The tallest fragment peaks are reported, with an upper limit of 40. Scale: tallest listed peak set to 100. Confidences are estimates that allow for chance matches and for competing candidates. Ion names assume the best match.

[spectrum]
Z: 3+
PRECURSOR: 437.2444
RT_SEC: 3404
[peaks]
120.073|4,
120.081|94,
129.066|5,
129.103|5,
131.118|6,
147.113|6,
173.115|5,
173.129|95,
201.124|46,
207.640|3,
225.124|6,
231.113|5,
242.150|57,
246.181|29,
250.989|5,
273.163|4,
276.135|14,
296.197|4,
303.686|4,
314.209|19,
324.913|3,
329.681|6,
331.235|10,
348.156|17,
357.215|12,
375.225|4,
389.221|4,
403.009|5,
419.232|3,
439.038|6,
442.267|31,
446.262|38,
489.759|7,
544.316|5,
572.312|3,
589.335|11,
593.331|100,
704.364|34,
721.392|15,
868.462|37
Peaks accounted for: 147.11 (y1); 246.18 (y2); 375.23 (y3); 446.26 (y4); 593.33 (y5); 721.39 (y6); 868.46 (y7); 201.12 (b2); 314.21 (b3); 442.27 (b4); 589.34 (b5); 129.10 (y1-18); 357.22 (y3-18); 704.36 (y6-17); 489.76 (y8-18(2+)); 296.20 (b3-18); 572.31 (b5-17); 173.13 (a2); 242.15 (int LQ); 276.14 (int QF); 348.16 (int FAE); 389.22 (int LQF); 120.08 (imm. F)
Sequences that fit:
1. SILQFQFAEVK, probability 99%
Formula: C62H96N14O17
Observed mass: 1308.711 Da

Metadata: Source organism: Homo sapiens. Ion dissociation was performed by HCD.